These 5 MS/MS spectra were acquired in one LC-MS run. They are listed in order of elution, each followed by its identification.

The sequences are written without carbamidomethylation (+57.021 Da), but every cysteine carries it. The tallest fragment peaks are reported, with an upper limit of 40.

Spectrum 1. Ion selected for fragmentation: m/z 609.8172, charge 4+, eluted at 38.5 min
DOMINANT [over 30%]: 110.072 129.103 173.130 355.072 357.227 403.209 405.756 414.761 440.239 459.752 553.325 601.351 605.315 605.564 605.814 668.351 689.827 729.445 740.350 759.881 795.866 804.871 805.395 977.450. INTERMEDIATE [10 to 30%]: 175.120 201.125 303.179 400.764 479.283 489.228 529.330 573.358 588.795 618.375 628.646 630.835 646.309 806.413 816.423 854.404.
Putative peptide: SIRPFKVETSDEEIHDLHQR
Probability correct: 99%
Alternatives: none close
Interpreted peaks: immonium H (110.072), a2 (173.130), y1 (175.120), b2 (201.125), y2 (303.179), b3 (357.227), y6²⁺ (403.209), b7-H2O²⁺ (405.756), b7²⁺ (414.761), y3 (440.239), y7²⁺ (459.752), b8²⁺ (479.283), int. RPFK (529.330), y4 (553.325), a5 (573.358), y9²⁺ (588.795), b5 (601.351), precursor-H2O⁴⁺ (605.315), precursor-NH3⁴⁺ (605.564), precursor-NH3⁴⁺ isotope (605.814), b16³⁺ (628.646), b11²⁺ (630.835), y10²⁺ (646.309), y5 (668.351), y11²⁺ (689.827), b6 (729.445), y12²⁺ (740.350), b13²⁺ (759.881), y13-H2O²⁺ (795.866), y13²⁺ (804.871), b14²⁺ (816.423), y14²⁺ (854.404)

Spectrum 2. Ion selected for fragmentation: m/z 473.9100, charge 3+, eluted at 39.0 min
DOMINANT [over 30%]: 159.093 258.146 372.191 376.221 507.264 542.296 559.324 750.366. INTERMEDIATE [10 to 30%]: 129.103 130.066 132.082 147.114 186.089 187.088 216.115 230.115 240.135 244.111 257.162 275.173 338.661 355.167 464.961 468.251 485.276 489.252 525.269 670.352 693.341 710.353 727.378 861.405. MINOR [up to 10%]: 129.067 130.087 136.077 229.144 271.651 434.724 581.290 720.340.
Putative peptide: KENLGQGWMTQK
Probability correct: 99%
Alternatives: none close
Interpreted peaks: y1-H2O (129.103), y1-NH3 (130.087), y1 (147.114), immonium W (159.093), int. GQ (186.089), int. GW-CO (216.115), int. TQ (230.115), b2-H2O (240.135), int. GW (244.111), y2-H2O (257.162), b2 (258.146), b5²⁺ (271.651), y2 (275.173), y5-NH3²⁺ (338.661), b3-NH3 (355.167), b3 (372.191), y3 (376.221), b4-NH3 (468.251), b4 (485.276), y4-H2O (489.252), y4 (507.264), b5-NH3 (525.269), b5 (542.296), b6 (670.352), y5 (693.341), b7-NH3 (710.353), b7 (727.378), y6 (750.366), y7-NH3 (861.405)

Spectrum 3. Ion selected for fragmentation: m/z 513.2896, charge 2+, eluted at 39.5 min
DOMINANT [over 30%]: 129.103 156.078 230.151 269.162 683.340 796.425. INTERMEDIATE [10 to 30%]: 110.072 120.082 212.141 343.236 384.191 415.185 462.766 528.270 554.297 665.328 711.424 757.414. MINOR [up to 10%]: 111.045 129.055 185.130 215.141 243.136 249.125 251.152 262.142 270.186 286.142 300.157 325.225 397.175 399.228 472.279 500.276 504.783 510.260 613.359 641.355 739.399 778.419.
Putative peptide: TKIEGLDIH
Probability correct: 99%
Alternatives: none close
Interpreted peaks: immonium H (110.072), y1 (156.078), b2-H2O (212.141), int. IE-CO (215.141), b2 (230.151), int. IE (243.136), y2-H2O (251.152), y2 (269.162), int. GLD (286.142), int. IEG (300.157), b3-H2O (325.225), b3 (343.236), y3 (384.191), int. GLDI (399.228), int. EGLD (415.185), y8²⁺ (462.766), b4 (472.279), y5 (554.297), y6-H2O (665.328), y6 (683.340), b7-H2O (739.399), b7 (757.414), y7-H2O (778.419), y7 (796.425)

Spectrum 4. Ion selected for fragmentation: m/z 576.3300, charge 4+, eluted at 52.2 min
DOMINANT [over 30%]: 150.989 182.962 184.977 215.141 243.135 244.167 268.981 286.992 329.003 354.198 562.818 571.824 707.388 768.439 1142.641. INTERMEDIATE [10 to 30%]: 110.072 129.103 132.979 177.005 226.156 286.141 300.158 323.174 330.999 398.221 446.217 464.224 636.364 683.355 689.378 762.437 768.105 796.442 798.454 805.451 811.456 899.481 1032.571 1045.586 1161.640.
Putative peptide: GLDIHFIHVKPPQLPAGHTPK
Probability correct: 90%
Alternatives: none close
Interpreted peaks: immonium H (110.072), y1-H2O (129.103), y2-H2O (226.156), y2 (244.167), b3 (286.141), int. PPQ (323.174), y7²⁺ (354.198), int. IHF (398.221), y11-H2O²⁺ (562.818), y11²⁺ (571.824), b6 (683.355), y7-H2O (689.378), y7 (707.388), precursor³⁺ (768.105), precursor³⁺ isotope (768.439), b7 (796.442), b14²⁺ (798.454), b9 (1032.571), y10 (1045.586), y11 (1142.641)

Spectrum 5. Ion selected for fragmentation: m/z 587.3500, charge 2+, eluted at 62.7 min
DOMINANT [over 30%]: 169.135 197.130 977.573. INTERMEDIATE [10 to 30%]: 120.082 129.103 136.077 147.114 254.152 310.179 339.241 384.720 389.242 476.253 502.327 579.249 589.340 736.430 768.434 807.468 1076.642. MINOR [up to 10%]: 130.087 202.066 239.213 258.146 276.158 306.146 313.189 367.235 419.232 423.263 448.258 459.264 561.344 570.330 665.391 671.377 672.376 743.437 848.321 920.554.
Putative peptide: PVGLAAYILEK
Probability correct: 99%
Alternatives: none close
Interpreted peaks: y1-H2O (129.103), y1-NH3 (130.087), immonium Y (136.077), y1 (147.114), a2 (169.135), b2 (197.130), b3 (254.152), y2-H2O (258.146), y2 (276.158), int. AAY (306.146), int. GLAA (313.189), a4 (339.241), b4 (367.235), y3 (389.242), int. LAAY (419.232), y4 (502.327), y5 (665.391), b7 (672.376), y6 (736.430), y7 (807.468), y8 (920.554), y9 (977.573), y10 (1076.642)

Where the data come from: The sample originates from Homo sapiens. Acquired with HCD fragmentation.